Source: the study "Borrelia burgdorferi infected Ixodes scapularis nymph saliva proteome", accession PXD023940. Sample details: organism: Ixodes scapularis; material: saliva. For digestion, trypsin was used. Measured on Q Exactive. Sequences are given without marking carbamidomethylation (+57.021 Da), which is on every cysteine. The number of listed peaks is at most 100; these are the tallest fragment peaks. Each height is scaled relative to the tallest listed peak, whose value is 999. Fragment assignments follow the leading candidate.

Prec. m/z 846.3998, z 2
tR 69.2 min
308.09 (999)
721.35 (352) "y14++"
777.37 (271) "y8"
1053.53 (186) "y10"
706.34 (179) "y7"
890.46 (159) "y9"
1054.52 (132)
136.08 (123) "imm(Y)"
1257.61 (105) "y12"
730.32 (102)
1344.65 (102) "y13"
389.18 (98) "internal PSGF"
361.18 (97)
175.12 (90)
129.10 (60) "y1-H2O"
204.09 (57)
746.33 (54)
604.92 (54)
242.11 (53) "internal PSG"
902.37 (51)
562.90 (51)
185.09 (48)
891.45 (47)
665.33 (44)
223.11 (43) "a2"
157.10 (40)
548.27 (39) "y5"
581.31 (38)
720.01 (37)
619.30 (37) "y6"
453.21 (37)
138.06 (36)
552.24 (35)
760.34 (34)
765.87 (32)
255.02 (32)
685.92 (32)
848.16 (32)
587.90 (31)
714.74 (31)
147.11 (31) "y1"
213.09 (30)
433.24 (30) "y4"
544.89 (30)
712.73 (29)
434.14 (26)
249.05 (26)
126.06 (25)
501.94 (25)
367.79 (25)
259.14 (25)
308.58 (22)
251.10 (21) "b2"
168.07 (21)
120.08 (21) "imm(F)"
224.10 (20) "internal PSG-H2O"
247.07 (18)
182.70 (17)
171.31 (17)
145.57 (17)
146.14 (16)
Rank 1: YSPSGFYIASADQTGK
Est. probability: 0.99
Elemental formula: C76H110N18O26; Mass error: +0.7 ppm; Intensity explained: 42%; Bond coverage: 11 of 15; Observed mass: 1690.785 Da; Residues whose order the peaks leave open: Y1-S2, G5-F6, Q13-G15